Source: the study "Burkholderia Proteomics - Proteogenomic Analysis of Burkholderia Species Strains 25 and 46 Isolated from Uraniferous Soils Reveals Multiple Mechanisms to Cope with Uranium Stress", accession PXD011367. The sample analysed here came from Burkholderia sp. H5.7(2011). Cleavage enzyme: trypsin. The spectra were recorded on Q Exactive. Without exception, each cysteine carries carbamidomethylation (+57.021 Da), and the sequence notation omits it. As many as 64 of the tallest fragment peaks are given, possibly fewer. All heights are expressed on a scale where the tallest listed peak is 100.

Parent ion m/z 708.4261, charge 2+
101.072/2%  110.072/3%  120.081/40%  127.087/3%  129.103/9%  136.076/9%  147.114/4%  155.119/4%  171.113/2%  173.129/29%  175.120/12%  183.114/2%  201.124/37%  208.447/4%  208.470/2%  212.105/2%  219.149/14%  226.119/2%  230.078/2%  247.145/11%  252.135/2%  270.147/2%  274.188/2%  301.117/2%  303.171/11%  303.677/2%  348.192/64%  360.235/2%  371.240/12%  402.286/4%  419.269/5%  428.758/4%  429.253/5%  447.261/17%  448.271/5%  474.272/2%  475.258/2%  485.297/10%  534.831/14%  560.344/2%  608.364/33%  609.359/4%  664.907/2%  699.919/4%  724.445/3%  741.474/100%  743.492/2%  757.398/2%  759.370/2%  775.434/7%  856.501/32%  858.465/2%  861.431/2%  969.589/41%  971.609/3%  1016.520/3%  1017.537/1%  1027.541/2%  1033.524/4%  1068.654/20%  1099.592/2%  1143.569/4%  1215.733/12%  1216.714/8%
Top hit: SLFVIDPNKKVR
Confidence: 0.99
Modifications: none; Precursor error: +5.7 ppm; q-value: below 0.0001; Measured neutral mass: 1414.838 Da
Fragment annotation: y1 +R 175.120, y2 +V 274.188, y3 +K 402.286, y6 +PNK 741.474, y6++ 371.240, y7 +D 856.501, y7++ 428.758, y8 +I 969.589, y8++ 485.297, y9 +V 1068.654, y9++ 534.831, y10 +F 1215.733, y10++ 608.364, y11++ +L 664.907, b2 +SL 201.124, b3 +F 348.192, b4 +V 447.261, b5 +I 560.344, y6-NH3 724.445, b2-H2O 183.114, b4-H2O 429.253, a2 173.129, a4 419.269, internal PN 212.105, internal FV-CO 219.149, internal FV 247.145, internal FVID 475.258, imm. F 120.081